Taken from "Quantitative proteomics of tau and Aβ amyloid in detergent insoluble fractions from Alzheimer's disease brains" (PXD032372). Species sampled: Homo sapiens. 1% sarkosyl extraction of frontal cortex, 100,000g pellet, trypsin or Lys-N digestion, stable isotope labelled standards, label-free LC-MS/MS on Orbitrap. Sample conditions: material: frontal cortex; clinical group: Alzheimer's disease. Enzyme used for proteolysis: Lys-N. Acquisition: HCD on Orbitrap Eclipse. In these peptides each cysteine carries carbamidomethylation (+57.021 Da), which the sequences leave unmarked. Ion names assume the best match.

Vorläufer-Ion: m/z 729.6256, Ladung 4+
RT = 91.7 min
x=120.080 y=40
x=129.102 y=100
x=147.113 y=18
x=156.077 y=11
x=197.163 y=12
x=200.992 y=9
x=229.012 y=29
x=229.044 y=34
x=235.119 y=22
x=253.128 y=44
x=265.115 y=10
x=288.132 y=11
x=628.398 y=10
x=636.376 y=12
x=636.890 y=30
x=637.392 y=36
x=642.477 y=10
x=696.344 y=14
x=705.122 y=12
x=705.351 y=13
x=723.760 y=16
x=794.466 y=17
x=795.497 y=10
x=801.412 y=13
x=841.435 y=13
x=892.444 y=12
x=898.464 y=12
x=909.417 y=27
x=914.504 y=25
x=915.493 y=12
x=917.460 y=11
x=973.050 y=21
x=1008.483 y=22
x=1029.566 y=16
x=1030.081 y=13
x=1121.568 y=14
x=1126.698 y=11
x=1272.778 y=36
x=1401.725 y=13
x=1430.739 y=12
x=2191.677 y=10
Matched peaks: 156.077 -> y1; 253.128 -> y2; 898.464 -> y9; 841.435 -> y16(2+); 909.417 -> b8; 1008.483 -> b9; 1121.568 -> b10; 235.119 -> y2-H2O; 696.344 -> b13-NH3(2+); 120.080 -> imm. F
Possible identities:
1. KENEGFGFVIISSLNRPESGSTITVPH | fairly confident
Modifications: none | Formula: C129H203N35O42 | Theoretical neutral mass: 2914.4825 Da | Intensity explained: 27% | Bonds covered: 7 of 26